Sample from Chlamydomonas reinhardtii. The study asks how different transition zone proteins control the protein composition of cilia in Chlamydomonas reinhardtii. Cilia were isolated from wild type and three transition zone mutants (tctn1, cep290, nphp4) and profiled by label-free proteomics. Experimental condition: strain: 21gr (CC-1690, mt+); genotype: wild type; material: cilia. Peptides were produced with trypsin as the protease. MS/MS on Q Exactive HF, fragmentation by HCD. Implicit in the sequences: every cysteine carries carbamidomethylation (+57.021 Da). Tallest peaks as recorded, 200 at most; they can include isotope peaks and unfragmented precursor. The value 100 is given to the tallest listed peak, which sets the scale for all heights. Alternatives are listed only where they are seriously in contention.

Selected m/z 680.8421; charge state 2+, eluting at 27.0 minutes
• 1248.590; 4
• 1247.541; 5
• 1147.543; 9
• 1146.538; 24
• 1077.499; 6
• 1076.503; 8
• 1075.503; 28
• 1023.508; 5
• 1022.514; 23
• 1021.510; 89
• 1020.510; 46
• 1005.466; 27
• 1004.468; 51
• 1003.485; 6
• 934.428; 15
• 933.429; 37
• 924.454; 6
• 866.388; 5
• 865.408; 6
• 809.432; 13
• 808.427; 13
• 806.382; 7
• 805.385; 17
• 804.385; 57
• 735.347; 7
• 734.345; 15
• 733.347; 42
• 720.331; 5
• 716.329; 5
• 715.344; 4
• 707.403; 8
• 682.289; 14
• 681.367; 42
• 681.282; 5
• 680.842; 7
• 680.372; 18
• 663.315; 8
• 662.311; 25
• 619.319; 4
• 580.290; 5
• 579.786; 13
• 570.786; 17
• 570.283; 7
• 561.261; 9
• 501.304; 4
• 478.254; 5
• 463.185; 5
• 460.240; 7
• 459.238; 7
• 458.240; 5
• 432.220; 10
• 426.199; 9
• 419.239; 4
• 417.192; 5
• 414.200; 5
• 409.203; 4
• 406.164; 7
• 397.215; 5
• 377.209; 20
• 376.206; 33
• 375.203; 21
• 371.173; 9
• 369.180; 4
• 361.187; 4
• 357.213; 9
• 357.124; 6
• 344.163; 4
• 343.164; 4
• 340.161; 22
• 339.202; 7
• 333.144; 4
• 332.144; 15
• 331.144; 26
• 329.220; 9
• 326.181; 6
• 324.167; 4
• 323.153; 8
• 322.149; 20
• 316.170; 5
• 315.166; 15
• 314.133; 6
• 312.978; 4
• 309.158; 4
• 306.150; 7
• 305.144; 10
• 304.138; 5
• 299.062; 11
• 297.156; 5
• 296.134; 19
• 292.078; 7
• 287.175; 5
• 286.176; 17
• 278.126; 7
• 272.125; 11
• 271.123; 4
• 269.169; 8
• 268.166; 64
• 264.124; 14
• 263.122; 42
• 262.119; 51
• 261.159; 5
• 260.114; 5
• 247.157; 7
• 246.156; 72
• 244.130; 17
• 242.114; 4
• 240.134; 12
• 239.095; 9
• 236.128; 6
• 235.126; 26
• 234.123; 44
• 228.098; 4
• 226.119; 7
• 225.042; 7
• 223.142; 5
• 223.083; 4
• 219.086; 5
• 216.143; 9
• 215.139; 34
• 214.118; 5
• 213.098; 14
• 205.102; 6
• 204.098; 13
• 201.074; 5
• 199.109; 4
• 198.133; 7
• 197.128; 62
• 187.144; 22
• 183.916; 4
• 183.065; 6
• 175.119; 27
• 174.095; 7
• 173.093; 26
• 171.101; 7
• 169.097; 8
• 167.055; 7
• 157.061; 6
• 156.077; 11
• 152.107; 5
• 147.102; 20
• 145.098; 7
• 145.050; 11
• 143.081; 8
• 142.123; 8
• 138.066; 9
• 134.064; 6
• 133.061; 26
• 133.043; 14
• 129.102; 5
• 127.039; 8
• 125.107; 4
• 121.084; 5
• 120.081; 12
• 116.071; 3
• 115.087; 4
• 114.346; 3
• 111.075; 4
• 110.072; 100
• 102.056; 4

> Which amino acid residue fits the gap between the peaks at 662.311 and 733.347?
With a residue mass of 71.037, alanine (A) matches the gap of 71.036.

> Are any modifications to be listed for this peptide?
No modifications to list.

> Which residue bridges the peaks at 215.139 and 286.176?
A difference of 71.037 is observed; it matches alanine (A), residue mass 71.037.

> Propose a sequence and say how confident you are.
LTAAAEAATEADAR [confident, 99%]

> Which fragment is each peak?
175.119 [y1], 246.156 [y2], 361.187 [y3], 432.220 [y4], 561.261 [y5], 662.311 [y6], 733.347 [y7], 804.385 [y8], 933.429 [y9], 1004.468 [y10], 1075.503 [y11], 1146.538 [y12], 215.139 [b2], 286.176 [b3], 357.213 [b4], 715.344 [y7-H2O], 197.128 [b2-H2O], 268.166 [b3-H2O], 339.202 [b4-H2O], 187.144 [a2], 329.220 [a4], 680.842 [prec^2+], 214.118 [internal AAA], 226.119 [internal TAA-H2O], 244.130 [internal TAA], 272.125 [internal AAE], 315.166 [internal TAAA], 343.164 [internal AAAE], 102.056 [immonium E], 198.133 [b2-H2O isotope], 216.143 [b2 isotope], 247.157 [y2 isotope], 269.169 [b3-H2O isotope], 316.170 [internal TAAA isotope], 663.315 [y6 isotope], 734.345 [y7 isotope], 735.347 [y7 2nd isotope], 805.385 [y8 isotope], 806.382 [y8 2nd isotope], 934.428 [y9 isotope], 1005.466 [y10 isotope], 1076.503 [y11 isotope], 1077.499 [y11 2nd isotope], 1147.543 [y12 isotope]